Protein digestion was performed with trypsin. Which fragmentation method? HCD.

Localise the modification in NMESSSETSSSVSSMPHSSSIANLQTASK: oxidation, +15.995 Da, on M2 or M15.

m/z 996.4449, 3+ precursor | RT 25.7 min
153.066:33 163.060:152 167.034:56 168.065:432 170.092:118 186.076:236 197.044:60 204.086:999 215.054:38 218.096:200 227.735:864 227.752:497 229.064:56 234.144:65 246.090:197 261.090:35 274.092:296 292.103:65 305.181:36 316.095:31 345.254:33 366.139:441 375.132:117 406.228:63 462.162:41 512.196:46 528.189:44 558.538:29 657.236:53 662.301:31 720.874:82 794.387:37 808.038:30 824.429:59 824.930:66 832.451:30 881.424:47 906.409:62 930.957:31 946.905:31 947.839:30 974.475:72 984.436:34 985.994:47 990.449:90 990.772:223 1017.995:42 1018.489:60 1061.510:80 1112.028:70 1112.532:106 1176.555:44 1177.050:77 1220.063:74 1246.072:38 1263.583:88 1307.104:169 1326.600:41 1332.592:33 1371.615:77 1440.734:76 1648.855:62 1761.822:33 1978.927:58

The modification is placed on M15, which gives NMESSSETSSSVSSM[Oxidation]PHSSSIANLQTASK. A fit to b2 at 246.090, b3 at 375.132 and y26++ at 1307.104 is obtained with M15 and not with M2.

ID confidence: 0.99
Annotation: a2 218.096, b2-NH3 229.064, y2 234.144, b2 246.090, y3 305.181, b3 375.132, y4 406.228, b4 462.162, y14++ 720.874, y15++ 794.387, y8 832.451, y17++ 881.424, y18++ 930.957, y19++ 974.475, y20-CH4SO++ 985.994, parent-H2O+++ 990.449, parent-NH3+++ 990.772, y20++ 1017.995, y20++ isotope 1018.489, y21++ 1061.510, y22++ 1112.028, y22++ isotope 1112.532, y23++ 1176.555, y23++ isotope 1177.050, y24++ 1220.063, y25++ 1263.583, y26++ 1307.104, y27++ 1371.615, y14 1440.734, y17 1761.822